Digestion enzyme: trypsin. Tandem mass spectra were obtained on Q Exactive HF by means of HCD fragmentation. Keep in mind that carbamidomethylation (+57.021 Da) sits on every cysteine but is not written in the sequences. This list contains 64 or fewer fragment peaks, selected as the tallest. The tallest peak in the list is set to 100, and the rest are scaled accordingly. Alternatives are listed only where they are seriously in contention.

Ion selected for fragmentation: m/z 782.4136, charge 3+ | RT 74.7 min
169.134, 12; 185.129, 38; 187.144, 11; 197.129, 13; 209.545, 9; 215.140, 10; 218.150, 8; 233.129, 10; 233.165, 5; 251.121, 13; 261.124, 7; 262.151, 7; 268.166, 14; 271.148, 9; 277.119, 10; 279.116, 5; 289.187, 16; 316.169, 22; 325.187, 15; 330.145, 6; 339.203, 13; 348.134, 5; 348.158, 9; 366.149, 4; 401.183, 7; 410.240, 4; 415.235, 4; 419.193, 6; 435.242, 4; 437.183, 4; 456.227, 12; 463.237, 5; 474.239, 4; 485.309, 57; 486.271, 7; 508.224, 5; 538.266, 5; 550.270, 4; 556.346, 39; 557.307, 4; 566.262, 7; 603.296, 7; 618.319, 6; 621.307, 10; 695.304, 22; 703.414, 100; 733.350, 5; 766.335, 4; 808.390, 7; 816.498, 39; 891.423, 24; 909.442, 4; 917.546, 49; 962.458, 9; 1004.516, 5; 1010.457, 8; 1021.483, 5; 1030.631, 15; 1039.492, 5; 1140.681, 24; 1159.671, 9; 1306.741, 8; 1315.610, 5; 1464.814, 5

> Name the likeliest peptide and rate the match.
#1 AIMFSAPYSAFELTIFAPVAAK (firm, 99%)

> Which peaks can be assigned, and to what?
y7+	703.414
y5+	485.309
y9+	917.546
y6+	556.346
y8+	816.498
b2+	185.129
b3+	316.169
int PYSAFE	695.304
y3+	289.187
y10+	1030.631
int APV	268.166
int APVA	339.203
int PV	197.129
int MF-CO	251.121
int PV-CO	169.134
int LT-CO	187.144
int FE	277.119
int PY-CO	233.129
b6+	621.307
int LT	215.140
y11+	1159.671
int PYS	348.158
y2+	218.150
y12+	1306.741
b6-H2O+	603.296
int PYSAF	566.262
int PY	261.124
int SAPY	419.193
int PYS-H2O	330.145
b10+	1039.492
b10-H2O+	1021.483
b12+	1315.610
int MF	279.116
b4+	463.237
y14+	1464.814
int MFSA	437.183
a4+	435.242
int MFS	366.149
b5+	550.270
int FAPV	415.235

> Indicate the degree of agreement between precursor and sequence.
Using the theoretical m/z of 782.4132, one obtains an error of +0.5 ppm.

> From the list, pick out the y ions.
y2, y3, y5, y6, y7, y8, y9, y10, y11, y12 and y14.